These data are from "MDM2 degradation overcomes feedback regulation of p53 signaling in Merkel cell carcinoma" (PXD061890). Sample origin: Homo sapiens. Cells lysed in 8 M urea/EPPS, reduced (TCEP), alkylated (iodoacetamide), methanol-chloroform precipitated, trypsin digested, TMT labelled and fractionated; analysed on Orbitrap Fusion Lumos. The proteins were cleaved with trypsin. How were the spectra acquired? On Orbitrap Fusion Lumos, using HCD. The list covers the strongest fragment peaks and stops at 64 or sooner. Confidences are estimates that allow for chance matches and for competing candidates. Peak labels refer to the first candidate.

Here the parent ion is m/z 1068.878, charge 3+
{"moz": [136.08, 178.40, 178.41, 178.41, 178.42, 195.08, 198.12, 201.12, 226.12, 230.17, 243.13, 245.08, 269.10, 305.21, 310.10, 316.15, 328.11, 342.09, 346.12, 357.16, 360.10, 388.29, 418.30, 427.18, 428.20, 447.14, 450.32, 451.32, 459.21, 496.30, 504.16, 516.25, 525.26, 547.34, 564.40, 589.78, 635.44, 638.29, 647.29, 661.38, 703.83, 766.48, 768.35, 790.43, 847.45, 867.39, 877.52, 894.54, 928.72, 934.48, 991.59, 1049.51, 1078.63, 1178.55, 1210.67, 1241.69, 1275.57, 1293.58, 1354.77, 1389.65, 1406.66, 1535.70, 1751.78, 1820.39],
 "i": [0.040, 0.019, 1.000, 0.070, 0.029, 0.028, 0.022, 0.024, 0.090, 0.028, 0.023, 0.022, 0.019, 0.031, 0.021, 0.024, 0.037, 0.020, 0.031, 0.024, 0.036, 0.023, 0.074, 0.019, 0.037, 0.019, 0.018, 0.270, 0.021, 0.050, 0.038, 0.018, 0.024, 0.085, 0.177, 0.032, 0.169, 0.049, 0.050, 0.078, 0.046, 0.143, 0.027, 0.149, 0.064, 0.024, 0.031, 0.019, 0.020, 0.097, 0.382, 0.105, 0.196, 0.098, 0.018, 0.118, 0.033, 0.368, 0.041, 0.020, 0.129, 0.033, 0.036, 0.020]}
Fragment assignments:
451.32,y1 +K[+304.2071]
564.40,y2 +L
635.44,y3 +A
766.48,y4 +M
894.54,y5 +Q
991.59,y6 +P
496.30,y6^2+
1078.63,y7 +S
1241.69,y8 +Y
1354.77,y9 +L
418.30,b1 +[+304.2071]-L
547.34,b2 +E
661.38,b3 +N
790.43,b4 +E
847.45,b5 +G
934.48,b6 +S
1049.51,b7 +D
1178.55,b8 +E
1293.58,b9 +D
1406.66,b10 +I
1535.70,b11 +E
1751.78,b13 +TD
877.52,y5-NH3
1275.57,b9-H2O
1389.65,b10-NH3
198.12,internal-PQ-CO
226.12,internal-PQ
243.13,internal-IE
245.08,internal-DE
316.15,internal-TDV
328.11,internal-ETD-H2O
342.09,internal-DED-H2O
346.12,internal-ETD
357.16,internal-PQM
360.10,internal-DED
428.20,internal-PQMA
447.14,internal-SDED
459.21,internal-DIET
136.08,imm(Y)
305.21,cleaved tag
Best candidate: [+304.2071]-LENEGSDEDIETDVLYSPQMALK[+304.2071] (secure)
Formula: C126[13C]14H224N28[15N]4O50S | Explained intensity: 67% | Bonds covered: 21 of 22 | From protein: Protein O-GlcNAcase (OGA, O60502) | Species: Homo sapiens